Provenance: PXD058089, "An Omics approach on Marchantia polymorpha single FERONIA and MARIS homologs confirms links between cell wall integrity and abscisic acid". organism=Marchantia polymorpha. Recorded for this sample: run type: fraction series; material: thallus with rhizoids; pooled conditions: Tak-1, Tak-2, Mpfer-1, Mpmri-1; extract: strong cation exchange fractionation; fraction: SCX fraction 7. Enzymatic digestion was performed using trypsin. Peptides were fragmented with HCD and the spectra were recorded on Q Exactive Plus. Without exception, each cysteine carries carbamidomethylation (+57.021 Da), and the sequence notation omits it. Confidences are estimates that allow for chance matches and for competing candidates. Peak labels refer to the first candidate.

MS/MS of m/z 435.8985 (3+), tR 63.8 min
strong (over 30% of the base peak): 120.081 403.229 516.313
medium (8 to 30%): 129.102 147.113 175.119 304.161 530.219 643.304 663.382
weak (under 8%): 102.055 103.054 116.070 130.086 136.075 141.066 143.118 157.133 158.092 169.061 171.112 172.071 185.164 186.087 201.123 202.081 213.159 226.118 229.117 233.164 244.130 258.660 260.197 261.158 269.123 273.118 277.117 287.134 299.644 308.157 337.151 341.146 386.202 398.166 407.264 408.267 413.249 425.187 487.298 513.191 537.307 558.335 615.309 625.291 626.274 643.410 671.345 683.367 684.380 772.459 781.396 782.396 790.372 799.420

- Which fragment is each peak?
  y1 +R (175.119), y2 +E (304.161), y3 +V (403.229), y4 +L (516.313), y4++ (258.660), y5 +F (663.382), b5 (530.219), b6 +I (643.304), b7 +F (790.372), y1-NH3 (158.092), y2-NH3 (287.134), y3-NH3 (386.202), b3-H2O (341.146), b4-H2O (398.166), b5-NH3 (513.191), b6-H2O (625.291), b6-NH3 (626.274), a6 (615.309), int(GN) (172.071), int(LV-CO) (185.164), int(VE-CO) (201.123), int(LV) (213.159), int(VE) (229.117), int(IF-CO) (233.164), int(DK) (244.130), int(IF) (261.158), int(KGNI) (413.249), immonium E (102.055), immonium F (120.081)

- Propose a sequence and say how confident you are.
  DDKGNIFLVER
Certainty: high, 99%

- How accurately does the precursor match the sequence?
  Computed m/z 435.8981, giving +0.9 ppm error.

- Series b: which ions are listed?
  b5, b6 and b7.

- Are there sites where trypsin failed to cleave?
  The peptide has 1, after K3.

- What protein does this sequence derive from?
  Plastid lipid-associated protein/fibrillin conserved domain-containing protein (Mp_5g20440, A0AAF6BKE4), residues 249 to 259.